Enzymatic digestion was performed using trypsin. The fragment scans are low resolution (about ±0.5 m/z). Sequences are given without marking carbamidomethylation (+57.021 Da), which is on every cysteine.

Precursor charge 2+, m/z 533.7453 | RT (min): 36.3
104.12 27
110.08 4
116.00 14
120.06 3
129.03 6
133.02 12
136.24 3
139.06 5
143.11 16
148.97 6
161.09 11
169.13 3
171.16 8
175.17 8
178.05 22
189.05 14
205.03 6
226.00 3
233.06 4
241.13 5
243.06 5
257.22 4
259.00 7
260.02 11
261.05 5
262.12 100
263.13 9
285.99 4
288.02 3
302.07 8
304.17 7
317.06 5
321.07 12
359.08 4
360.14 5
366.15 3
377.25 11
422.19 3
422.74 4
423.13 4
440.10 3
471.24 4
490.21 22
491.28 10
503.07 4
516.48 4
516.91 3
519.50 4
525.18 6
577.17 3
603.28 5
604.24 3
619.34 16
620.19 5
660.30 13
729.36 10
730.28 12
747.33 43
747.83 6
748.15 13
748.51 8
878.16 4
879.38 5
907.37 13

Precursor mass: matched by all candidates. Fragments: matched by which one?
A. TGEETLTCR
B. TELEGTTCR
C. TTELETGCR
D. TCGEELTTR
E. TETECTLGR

Candidate D. Ion matches (b and y): 2 for A, 1 for B, 1 for C, 7 for D and 1 for E.

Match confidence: confident
Matched peaks: b2 262.12, y4 490.21, y5 619.34, y3 377.25, y4 M+1 491.28, y1 175.17, y5 M+1 620.19, y3-NH3 360.14, b5 577.17